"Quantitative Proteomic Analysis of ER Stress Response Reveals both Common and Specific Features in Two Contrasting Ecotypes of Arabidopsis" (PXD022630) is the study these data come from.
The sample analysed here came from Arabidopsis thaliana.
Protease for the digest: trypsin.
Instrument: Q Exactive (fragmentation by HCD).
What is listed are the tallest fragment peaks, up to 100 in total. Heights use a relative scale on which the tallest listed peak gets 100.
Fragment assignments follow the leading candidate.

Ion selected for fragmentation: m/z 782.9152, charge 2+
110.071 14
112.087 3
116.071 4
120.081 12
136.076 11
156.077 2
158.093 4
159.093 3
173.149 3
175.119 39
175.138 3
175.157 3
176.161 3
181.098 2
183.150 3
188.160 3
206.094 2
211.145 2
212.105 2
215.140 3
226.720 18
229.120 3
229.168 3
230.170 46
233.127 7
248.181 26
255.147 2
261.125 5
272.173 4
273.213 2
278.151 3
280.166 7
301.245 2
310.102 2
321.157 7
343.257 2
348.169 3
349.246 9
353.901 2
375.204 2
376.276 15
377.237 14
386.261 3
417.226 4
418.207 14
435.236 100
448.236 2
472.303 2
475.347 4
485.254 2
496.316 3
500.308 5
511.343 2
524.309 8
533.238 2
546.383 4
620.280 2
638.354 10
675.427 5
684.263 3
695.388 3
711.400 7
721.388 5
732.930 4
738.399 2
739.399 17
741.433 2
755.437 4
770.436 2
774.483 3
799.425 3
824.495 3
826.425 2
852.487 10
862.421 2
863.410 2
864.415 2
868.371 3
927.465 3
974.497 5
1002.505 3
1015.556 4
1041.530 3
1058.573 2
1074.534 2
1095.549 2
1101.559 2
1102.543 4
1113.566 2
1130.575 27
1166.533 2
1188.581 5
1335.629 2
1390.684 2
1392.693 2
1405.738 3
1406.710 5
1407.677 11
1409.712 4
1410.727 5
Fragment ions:
175.119	y1
435.236	y3
826.425	y6
927.465	y7
1041.530	y8
1188.581	y9
377.237	b1
524.309	b2
638.354	b3
739.399	b4
852.487	b5
1015.556	b6
1130.575	b7
1390.684	b9
158.093	y1-NH3
321.157	y2-NH3
417.226	y3-H2O
418.207	y3-NH3
533.238	y4-NH3
348.169	y5-H2O 2+
721.388	b4-H2O
1113.566	b7-NH3
349.246	a1
496.316	a2
711.400	a4
824.495	a5
215.140	int. TL
233.127	int. PY-CO
261.125	int. PY
112.087	imm. R-NH3
120.081	imm. F
136.076	imm. Y
230.170	tag ion
Suggested sequence: (tmt)-FFNTLYDPYR (0.99)
Calculated mass: 1563.7925 Da | Mass error: +14.9 ppm | Explained intensity: 60% | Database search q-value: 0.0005